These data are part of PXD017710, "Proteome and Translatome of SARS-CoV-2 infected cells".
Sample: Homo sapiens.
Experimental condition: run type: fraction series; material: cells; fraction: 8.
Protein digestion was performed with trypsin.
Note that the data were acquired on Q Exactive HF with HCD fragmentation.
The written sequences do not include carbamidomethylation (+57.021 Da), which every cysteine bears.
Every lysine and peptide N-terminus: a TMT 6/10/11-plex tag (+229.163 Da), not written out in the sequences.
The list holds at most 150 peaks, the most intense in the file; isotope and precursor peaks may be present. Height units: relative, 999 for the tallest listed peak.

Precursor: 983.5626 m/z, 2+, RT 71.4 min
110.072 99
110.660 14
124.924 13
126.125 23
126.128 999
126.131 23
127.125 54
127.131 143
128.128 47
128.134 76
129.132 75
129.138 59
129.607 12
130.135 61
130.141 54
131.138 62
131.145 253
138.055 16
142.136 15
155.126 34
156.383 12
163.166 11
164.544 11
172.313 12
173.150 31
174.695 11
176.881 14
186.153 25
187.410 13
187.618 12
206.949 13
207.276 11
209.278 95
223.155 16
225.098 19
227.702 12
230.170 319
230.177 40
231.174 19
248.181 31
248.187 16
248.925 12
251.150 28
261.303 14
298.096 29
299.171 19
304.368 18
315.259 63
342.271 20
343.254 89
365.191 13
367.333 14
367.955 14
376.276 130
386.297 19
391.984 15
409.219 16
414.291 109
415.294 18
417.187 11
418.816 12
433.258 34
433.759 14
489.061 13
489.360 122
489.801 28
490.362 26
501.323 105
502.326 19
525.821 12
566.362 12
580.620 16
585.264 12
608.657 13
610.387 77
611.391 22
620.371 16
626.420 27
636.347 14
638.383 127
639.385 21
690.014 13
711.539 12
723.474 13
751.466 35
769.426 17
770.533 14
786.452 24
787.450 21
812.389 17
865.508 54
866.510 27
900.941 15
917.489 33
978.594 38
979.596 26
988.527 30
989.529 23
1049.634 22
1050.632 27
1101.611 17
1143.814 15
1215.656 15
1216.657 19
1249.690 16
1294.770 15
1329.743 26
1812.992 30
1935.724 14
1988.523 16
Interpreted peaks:
- 376.28: y1
- 489.36: y2
- 626.42: y3
- 786.45: y4
- 917.49: y5
- 988.53: y6
- 1101.61: y7
- 1215.66: y8
- 343.25: b1
- 414.29: b2
- 501.32: b3
- 638.38: b4
- 751.47: b5
- 865.51: b6
- 433.26: b6++
- 978.59: b7
- 489.80: b7++
- 1049.63: b8
- 769.43: y4-NH3
- 620.37: b4-H2O
- 315.26: a1
- 386.30: a2
- 610.39: a4
- 723.47: a5
- 223.16: HL-CO internal
- 225.10: SH internal
- 251.15: HL internal
- 298.10: CH internal
- 299.17: NLA internal
- 365.19: HLN internal
- 409.22: ASHL internal
- 110.07: imm(H)
- 230.17: intact tag
- 126.13: tag reporter
- 126.13: tag reporter
- 126.13: tag reporter
- 127.13: tag reporter
- 127.13: tag reporter
- 128.13: tag reporter
- 128.13: tag reporter
- 129.13: tag reporter
- 129.14: tag reporter
- 130.14: tag reporter
- 130.14: tag reporter
- 131.14: tag reporter
- 131.15: tag reporter
- 231.17: intact tag 13C
- 415.29: b2 13C
- 433.76: b6++ 13C
- 490.36: y2 13C
- 502.33: b3 13C
- 611.39: a4 13C
- 639.39: b4 13C
- 787.45: y4 13C
- 866.51: b6 13C
- 979.60: b7 13C
- 989.53: y6 13C
- 1050.63: b8 13C
- 1216.66: y8 13C
Best match: LASHLNLAMCHLK
Confidence: 99%
Mods: only the fixed ones; Calculated monoisotopic mass: 1965.1058 Da; Explained intensity: 82%; Cleavages seen: 12 of 12; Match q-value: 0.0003; Protein: Peptidyl-prolyl cis-trans isomerase FKBP4 (FKBP4, Q02790); Position in protein: 319-331; Precursor neutral mass: 1965.111 Da